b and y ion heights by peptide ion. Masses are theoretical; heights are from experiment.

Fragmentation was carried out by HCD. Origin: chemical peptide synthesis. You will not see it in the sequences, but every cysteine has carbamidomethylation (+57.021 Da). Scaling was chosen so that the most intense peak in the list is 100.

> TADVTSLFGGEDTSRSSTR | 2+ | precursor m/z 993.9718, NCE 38
173.092 / 20 [b2]
175.119 / 42 [y1]
276.167 / 5 [y2]
288.119 / 98 [b3]
363.199 / 4 [y3]
387.187 / 16 [b4]
450.231 / 16 [y4]
488.235 / 4 [b5]
575.267 / 9 [b6]
576.766 / 11 [y11²⁺]
650.300 / 18 [y12²⁺]
706.842 / 4 [y13²⁺]
750.358 / 15 [y14²⁺]
794.411 / 36 [y7]
800.882 / 13 [y15²⁺]
835.420 / 7 [b8]
850.416 / 100 [y16²⁺]
907.929 / 9 [y17²⁺]
909.438 / 5 [y8]
943.448 / 4 [y18²⁺]
1152.524 / 9 [y11]
1299.592 / 9 [y12]

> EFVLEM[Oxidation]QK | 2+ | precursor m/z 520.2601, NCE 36
147.113 / 12 [y1]
275.171 / 26 [y2]
277.118 / 48 [b2]
332.670 / 6 [y5²⁺]
376.187 / 5 [b3]
422.207 / 56 [y3]
551.249 / 75 [y4]
664.333 / 100 [y5]
763.402 / 33 [y6]
910.470 / 2 [y7]

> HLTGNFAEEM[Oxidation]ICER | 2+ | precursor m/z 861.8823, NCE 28
175.119 / 6 [y1]
251.150 / 100 [b2]
304.162 / 3 [y2]
352.198 / 11 [b3]
409.219 / 3 [b4]
464.192 / 5 [y3]
523.262 / 8 [b5]
577.276 / 3 [y4]
670.331 / 10 [b6]
724.312 / 5 [y5]
741.368 / 5 [b7]
793.353 / 5 [y13²⁺]
870.410 / 5 [b8]
982.397 / 8 [y7]
999.453 / 3 [b9]
1053.434 / 13 [y8]
1200.502 / 6 [y9]
1259.573 / 1 [b11]
1314.545 / 3 [y10]
1371.567 / 12 [y11]
1472.615 / 46 [y12]
1585.698 / 5 [y13]

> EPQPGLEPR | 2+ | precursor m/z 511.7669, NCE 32
175.119 / 4 [y1]
227.103 / 2 [b2]
272.172 / 58 [y2]
334.690 / 43 [y6²⁺]
355.161 / 3 [b3]
401.214 / 22 [y3]
447.246 / 3 [y8²⁺]
514.298 / 5 [y4]
571.320 / 21 [y5]
668.373 / 100 [y6]
796.431 / 6 [y7]

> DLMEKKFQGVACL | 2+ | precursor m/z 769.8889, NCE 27
132.102 / 5 [y1]
229.118 / 56 [b2]
292.133 / 100 [y2]
360.159 / 24 [b3]
363.170 / 41 [y3]
462.238 / 4 [y4]
489.201 / 19 [b4]
519.260 / 16 [y5]
525.792 / 3 [y9²⁺]
588.808 / 10 [b10²⁺]
590.313 / 17 [y10²⁺]
624.326 / 18 [b11²⁺]
647.318 / 26 [y6]
655.833 / 44 [y11²⁺]
704.342 / 39 [b12²⁺]
712.375 / 38 [y12²⁺]
745.391 / 18 [b6]
794.387 / 7 [y7]
892.460 / 15 [b7]
922.482 / 18 [y8]
1020.518 / 26 [b8]
1050.576 / 21 [y9]
1077.540 / 7 [b9]
1176.608 / 34 [b10]
1179.619 / 13 [y10]
1247.645 / 25 [b11]
1310.660 / 8 [y11]

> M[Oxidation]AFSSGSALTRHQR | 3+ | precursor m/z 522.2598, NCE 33
175.119 / 11 [y1]
219.080 / 20 [b2]
366.148 / 12 [b3]
440.236 / 4 [y3]
441.257 / 2 [y7²⁺]
484.773 / 3 [y8²⁺]
513.284 / 19 [y9²⁺]
556.800 / 35 [y10²⁺]
600.316 / 100 [y11²⁺]
673.850 / 97 [y12²⁺]
709.368 / 33 [y13²⁺]

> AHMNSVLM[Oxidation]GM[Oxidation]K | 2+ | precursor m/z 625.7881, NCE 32
147.113 / 8 [y1]
209.103 / 100 [b2]
294.148 / 1 [y2]
340.144 / 23 [b3]
351.170 / 8 [y3]
454.187 / 4 [b4]
479.218 / 1 [b9²⁺]
498.205 / 5 [y4]
541.219 / 3 [b5]
590.270 / 14 [y10²⁺]
611.289 / 6 [y5]
640.287 / 4 [b6]
710.358 / 1 [y6]
753.371 / 5 [b7]
797.390 / 4 [y7]
900.407 / 1 [b8]
911.432 / 12 [y8]
957.428 / 1 [b9]
1042.473 / 23 [y9]

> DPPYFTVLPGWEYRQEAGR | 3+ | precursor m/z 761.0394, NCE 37
175.119 / 28 [y1]
213.087 / 34 [b2]
303.178 / 19 [y3]
310.140 / 27 [b3]
440.225 / 18 [y7²⁺]
473.203 / 4 [b4]
560.279 / 5 [y5]
674.823 / 84 [y11²⁺]
731.365 / 38 [y12²⁺]
780.900 / 25 [y13²⁺]
831.423 / 82 [y14²⁺]
879.443 / 4 [y7]
904.958 / 89 [y15²⁺]
986.489 / 48 [y16²⁺]
1035.016 / 100 [y17²⁺]
1348.639 / 21 [y11]
1461.723 / 4 [y12]

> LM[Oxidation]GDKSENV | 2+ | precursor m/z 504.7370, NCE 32
118.086 / 21 [y1]
232.129 / 17 [y2]
261.127 / 39 [b2]
318.148 / 2 [b3]
389.176 / 6 [b7²⁺]
433.175 / 8 [b4]
446.197 / 7 [b8²⁺]
448.195 / 13 [y8²⁺]
561.270 / 5 [b5]
576.299 / 9 [y5]
648.302 / 4 [b6]
691.326 / 7 [y6]
748.347 / 100 [y7]
777.345 / 20 [b7]
891.388 / 18 [b8]
895.383 / 45 [y8]

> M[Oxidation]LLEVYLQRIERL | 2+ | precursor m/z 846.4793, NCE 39
132.102 / 7 [y1]
261.127 / 11 [b2]
288.203 / 18 [y2]
374.211 / 10 [b3]
417.246 / 7 [y3]
464.290 / 2 [y7²⁺]
530.330 / 6 [y4]
545.822 / 3 [y8²⁺]
595.356 / 17 [y9²⁺]
659.878 / 8 [y10²⁺]
716.420 / 13 [y11²⁺]
772.962 / 15 [y12²⁺]
814.489 / 100 [y6]
1090.637 / 3 [y8]
1189.705 / 6 [y9]
1318.748 / 4 [y10]

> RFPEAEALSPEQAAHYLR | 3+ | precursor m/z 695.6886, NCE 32
175.119 / 17 [y1]
288.203 / 8 [y2]
294.666 / 9 [y4²⁺]
301.158 / 3 [b5²⁺]
304.177 / 4 [b2]
330.185 / 6 [y5²⁺]
365.680 / 16 [b6²⁺]
401.198 / 20 [b7²⁺]
429.733 / 8 [y7²⁺]
451.266 / 20 [y3]
457.740 / 6 [b8²⁺]
494.254 / 5 [y8²⁺]
501.256 / 18 [b9²⁺]
530.272 / 13 [b4]
542.780 / 90 [y9²⁺]
586.296 / 31 [y10²⁺]
588.325 / 29 [y4]
601.309 / 15 [b5]
614.304 / 3 [b11²⁺]
642.838 / 2 [y11²⁺]
659.362 / 41 [y5]
678.333 / 4 [b12²⁺]
713.852 / 5 [b13²⁺]
730.352 / 69 [b6]
749.370 / 2 [b14²⁺]
801.389 / 100 [b7]
817.900 / 3 [b15²⁺]
858.458 / 44 [y7]
891.444 / 1 [y16²⁺]
899.431 / 2 [b16²⁺]
914.473 / 46 [b8]
955.973 / 2 [b17²⁺]
987.501 / 24 [y8]
1001.505 / 70 [b9]
1084.553 / 91 [y9]
1171.585 / 32 [y10]
1227.600 / 11 [b11]
1284.670 / 4 [y11]
1355.707 / 3 [y12]
1497.733 / 4 [b14]

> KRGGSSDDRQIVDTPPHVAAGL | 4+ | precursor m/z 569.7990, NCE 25
132.102 / 26 [y1]
189.123 / 27 [y2]
260.160 / 4 [y3]
363.179 / 1 [b10³⁺]
381.219 / 15 [y8²⁺]
400.874 / 12 [b11³⁺]
431.743 / 4 [y9²⁺]
433.897 / 12 [b12³⁺]
472.239 / 24 [b13³⁺]
505.922 / 20 [b14³⁺]
538.273 / 1 [b15³⁺]
544.266 / 5 [b10²⁺]
567.325 / 1 [y6]
573.310 / 2 [b6]
600.808 / 19 [b11²⁺]
616.310 / 25 [b17³⁺]
649.333 / 21 [b18³⁺]
650.342 / 13 [b12²⁺]
664.378 / 11 [y7]
673.012 / 40 [b19³⁺]
688.337 / 5 [b7]
696.691 / 53 [b20³⁺]
707.855 / 35 [b13²⁺]
715.698 / 100 [b21³⁺]
716.698 / 20 [y21³⁺]
758.379 / 19 [b14²⁺]
761.430 / 22 [y8]
862.478 / 5 [y9]
923.961 / 2 [b17²⁺]
977.505 / 7 [y10]

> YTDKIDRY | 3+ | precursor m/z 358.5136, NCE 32
182.081 / 4 [y1]
338.182 / 33 [y2]
347.698 / 15 [y5²⁺]
405.211 / 14 [y6²⁺]
446.730 / 5 [b7²⁺]
453.209 / 56 [y3]
455.735 / 10 [y7²⁺]
566.293 / 100 [y4]
694.388 / 31 [y5]
809.415 / 10 [y6]